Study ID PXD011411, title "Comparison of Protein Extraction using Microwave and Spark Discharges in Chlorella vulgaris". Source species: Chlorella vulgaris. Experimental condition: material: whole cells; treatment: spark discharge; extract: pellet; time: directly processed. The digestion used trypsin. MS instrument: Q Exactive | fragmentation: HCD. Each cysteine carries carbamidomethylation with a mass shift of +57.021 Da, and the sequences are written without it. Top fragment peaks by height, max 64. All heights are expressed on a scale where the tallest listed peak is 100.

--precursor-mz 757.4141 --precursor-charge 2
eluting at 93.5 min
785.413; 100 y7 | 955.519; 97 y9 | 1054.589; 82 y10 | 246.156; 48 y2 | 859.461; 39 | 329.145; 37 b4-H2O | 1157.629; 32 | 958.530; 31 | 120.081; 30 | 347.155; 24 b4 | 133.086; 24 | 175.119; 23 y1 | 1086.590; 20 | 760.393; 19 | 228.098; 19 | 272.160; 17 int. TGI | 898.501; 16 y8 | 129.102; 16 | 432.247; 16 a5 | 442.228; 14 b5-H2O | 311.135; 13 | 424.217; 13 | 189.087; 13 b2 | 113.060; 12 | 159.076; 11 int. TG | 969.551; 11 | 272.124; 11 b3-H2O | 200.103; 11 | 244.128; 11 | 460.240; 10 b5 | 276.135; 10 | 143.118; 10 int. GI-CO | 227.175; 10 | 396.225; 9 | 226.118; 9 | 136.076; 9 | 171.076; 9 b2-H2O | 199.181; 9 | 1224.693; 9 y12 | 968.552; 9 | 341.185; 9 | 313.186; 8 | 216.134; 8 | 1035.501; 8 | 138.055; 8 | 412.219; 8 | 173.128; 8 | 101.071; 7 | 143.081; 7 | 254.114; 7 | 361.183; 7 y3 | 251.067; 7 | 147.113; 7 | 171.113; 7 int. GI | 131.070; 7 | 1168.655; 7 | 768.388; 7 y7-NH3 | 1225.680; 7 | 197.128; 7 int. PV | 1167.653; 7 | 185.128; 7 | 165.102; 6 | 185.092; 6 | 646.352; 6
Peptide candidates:
1. STTGIVGLPVVEDAR 0.99
PTMs: none; Molecular formula: C65H112N18O23; Monoisotopic mass: 1512.8148 Da; Explained intensity: 53%; Backbone bonds with an ion: 10 of 14; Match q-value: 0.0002; Species: Chlorella vulgaris; Neutral mass: 1512.814 Da